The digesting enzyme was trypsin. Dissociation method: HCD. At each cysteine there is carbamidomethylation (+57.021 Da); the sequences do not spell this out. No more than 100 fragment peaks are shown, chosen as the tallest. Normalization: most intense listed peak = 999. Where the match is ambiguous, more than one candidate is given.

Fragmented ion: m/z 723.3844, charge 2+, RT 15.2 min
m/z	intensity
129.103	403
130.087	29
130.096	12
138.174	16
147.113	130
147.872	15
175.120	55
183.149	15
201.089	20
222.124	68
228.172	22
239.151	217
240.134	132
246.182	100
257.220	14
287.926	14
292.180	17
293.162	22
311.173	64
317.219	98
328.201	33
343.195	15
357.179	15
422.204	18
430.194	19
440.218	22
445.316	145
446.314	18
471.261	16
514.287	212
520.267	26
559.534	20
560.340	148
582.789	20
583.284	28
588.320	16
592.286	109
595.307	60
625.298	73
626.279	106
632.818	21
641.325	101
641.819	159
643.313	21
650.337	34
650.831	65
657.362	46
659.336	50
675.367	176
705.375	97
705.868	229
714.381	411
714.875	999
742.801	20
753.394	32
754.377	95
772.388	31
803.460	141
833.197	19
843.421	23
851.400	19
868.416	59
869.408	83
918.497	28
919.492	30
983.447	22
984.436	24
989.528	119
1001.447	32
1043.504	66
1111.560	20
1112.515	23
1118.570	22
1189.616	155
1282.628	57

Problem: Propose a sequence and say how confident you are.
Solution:
1) QKAEADKN[Deamidated]DKAVK	0.99

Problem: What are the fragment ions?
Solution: 714.88 -> precursor-NH3(2+), 714.38 -> precursor-H2O(2+), 129.10 -> y1-H2O, 239.15 -> b2-H2O, 675.37 -> y6, 641.82 -> b12-NH3(2+), 1189.62 -> y11, 560.34 -> y5, 445.32 -> y4, 803.46 -> y7, 240.13 -> b2-NH3, 147.11 -> y1, 989.53 -> y9, 592.29 -> b11-NH3(2+), 626.28 -> b6-NH3, 641.33 -> b12-H2O(2+), 246.18 -> y2, 317.22 -> y3, 754.38 -> b7-NH3, 869.41 -> b8-NH3, 625.30 -> b6-H2O, 650.83 -> y12-NH3(2+), 311.17 -> b3-NH3, 595.31 -> y11(2+), 868.42 -> b8-H2O, 1282.63 -> b12-NH3, 657.36 -> y6-H2O, 650.34 -> b12(2+), 328.20 -> b3, 753.39 -> b7-H2O, 1001.45 -> b9, 919.49 -> y8 iso1, 130.09 -> y1-NH3, 918.50 -> y8, 984.44 -> b9-NH3, 1112.52 -> b10-NH3, 983.45 -> b9-H2O, 1118.57 -> y10, 440.22 -> b4-NH3, 228.17 -> y2-H2O, 643.31 -> b6, 201.09 -> int(AE), 430.19 -> int(ADKN[Deamidated])

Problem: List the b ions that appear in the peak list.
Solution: b3, b6, b9 and b12.

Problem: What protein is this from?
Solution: Heat shock protein HSP 90-beta (HSP90AB1, P08238), residues 640 to 652 (other genes whose proteins hold it: 1).

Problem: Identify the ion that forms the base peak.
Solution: That's precursor-NH3(2+) at m/z 714.875, in other words the whole peptide after loss of ammonia.